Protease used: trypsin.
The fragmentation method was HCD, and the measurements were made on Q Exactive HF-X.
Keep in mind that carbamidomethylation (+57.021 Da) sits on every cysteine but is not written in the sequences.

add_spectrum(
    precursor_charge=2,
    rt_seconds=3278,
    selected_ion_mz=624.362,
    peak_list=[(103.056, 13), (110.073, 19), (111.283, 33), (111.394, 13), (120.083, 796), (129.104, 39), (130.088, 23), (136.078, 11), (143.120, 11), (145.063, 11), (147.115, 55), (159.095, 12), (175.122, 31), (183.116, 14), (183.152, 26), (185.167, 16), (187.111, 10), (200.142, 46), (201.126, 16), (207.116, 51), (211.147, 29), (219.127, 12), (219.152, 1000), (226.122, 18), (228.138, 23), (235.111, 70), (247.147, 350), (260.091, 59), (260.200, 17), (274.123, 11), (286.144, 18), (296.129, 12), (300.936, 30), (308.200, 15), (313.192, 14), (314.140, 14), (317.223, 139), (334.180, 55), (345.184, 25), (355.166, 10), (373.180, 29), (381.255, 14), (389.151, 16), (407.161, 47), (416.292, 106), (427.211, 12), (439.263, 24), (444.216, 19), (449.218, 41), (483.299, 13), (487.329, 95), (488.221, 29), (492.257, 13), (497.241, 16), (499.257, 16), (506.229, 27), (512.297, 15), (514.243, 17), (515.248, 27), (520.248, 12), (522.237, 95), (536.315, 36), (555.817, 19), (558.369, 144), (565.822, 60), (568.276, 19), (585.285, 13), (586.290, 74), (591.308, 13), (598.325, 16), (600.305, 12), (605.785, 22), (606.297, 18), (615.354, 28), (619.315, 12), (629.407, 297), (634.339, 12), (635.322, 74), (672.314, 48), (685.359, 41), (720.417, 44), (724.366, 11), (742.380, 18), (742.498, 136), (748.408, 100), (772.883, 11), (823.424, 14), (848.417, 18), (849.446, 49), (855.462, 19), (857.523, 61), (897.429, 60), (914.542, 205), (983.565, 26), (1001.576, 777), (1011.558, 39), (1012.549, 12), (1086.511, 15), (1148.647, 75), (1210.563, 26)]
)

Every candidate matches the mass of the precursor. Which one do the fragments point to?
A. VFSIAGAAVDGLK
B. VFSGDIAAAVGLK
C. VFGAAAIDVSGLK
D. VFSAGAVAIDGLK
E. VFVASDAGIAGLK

Candidate B. How many b and y ions match? 8 for A, 15 for B, 6 for C, 8 for D and 9 for E.

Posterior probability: 0.99
Peak annotations: 120.083 = imm F; 129.104 = y1-H2O; 130.088 = y1-NH3; 145.063 = int. SG; 147.115 = y1; 207.116 = int. FS-CO; 219.152 = a2; 228.138 = int. AVG; 235.111 = int. FS; 247.147 = b2; 260.091 = int. SGD; 260.200 = y2; 286.144 = int. GDI; 313.192 = int. AAAV; 317.223 = y3; 334.180 = b3; 407.161 = int. FSGD; 416.292 = y4; 487.329 = y5; 488.221 = b5-H2O; 506.229 = b5; 558.369 = y6; 565.822 = y12-H2O++; 615.354 = p-H2O++; 619.315 = b6; 629.407 = y7; 742.498 = y8; 857.523 = y9; 914.542 = y10; 983.565 = y11-H2O; 1001.576 = y11; 1148.647 = y12